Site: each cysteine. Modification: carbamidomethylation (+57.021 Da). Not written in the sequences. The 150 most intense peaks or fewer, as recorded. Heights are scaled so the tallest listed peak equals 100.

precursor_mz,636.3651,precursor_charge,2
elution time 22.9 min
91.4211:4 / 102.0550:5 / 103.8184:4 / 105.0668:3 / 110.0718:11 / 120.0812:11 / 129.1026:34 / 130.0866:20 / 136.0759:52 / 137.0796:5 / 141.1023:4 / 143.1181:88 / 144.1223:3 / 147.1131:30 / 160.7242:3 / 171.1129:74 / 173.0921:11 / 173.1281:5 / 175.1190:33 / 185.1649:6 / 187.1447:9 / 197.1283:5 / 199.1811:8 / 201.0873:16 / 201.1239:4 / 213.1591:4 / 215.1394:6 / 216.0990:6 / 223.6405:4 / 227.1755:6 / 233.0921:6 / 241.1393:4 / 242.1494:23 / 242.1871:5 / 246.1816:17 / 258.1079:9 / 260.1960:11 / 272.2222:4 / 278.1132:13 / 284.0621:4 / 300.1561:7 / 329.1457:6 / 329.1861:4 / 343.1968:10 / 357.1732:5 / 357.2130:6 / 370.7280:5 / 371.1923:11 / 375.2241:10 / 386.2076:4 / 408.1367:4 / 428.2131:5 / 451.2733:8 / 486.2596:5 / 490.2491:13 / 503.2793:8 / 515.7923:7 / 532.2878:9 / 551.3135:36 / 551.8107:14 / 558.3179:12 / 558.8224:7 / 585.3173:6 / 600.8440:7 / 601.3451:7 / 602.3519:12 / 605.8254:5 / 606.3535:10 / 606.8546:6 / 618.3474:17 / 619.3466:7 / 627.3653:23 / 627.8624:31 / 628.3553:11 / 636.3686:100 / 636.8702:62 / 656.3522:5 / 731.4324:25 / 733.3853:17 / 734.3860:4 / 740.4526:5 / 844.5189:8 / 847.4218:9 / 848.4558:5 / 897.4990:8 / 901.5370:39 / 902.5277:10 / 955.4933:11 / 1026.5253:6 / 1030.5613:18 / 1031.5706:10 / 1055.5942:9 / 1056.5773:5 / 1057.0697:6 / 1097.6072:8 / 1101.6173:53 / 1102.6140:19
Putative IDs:
1. AVAEGILKDEVK (very high)
Molecular formula: C56H98N14O19
Theoretical neutral mass: 1270.7133 Da
Mass error: +1.9 ppm
Intensity explained: 68%
Backbone bonds with an ion: 11 of 11
Source protein: Ribose-5-phosphate isomerase B (rpiB, B0MFN5)
Location: 178-189
Protein's organism: Anaerostipes caccae
Measured neutral mass: 1270.716 Da
Stretches of unproven order: none
Assigned peaks:
E immonium 102.06
y1-H2O+ 129.10
y1-NH3+ 130.09
a2+ 143.12
a2+ 13C 144.12
y1+ 147.11
b2+ 171.11
int AE-CO 173.09
int IL-CO 199.18
int AE 201.09
int IL 227.18
b3+ 242.15
int LK 242.19
y2+ 246.18
int AEG 258.11
int VAE 300.16
a4+ 343.20
y3-H2O+ 357.21
b4+ 371.19
y3+ 375.22
b5+ 428.21
y8++ 451.27
int LKDE 486.26
y4+ 490.25
y9++ 515.79
y10++ 551.31
y10++ 13C 551.81
y11++ 600.84
y11++ 13C 601.35
y5+ 618.35
y5+ 13C 619.35
precursor-H2O++ 627.37
precursor-NH3++ 627.86
precursor++ 636.37
precursor++ 13C 636.87
y6+ 731.43
y7+ 844.52
b9+ 897.50
y8+ 901.54
y9+ 1030.56
y9+ 13C 1031.57
y10+ 1101.62
y10+ 13C 1102.61

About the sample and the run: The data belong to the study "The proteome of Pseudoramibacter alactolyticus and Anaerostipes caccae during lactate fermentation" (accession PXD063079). Organisms in this study: Anaerostipes caccae and Pseudoramibacter alactolyticus. Conditions of this sample: material: cells; time: mid-exponential phase. Proteolytic enzyme: trypsin. How were the spectra acquired? On Q Exactive, using HCD.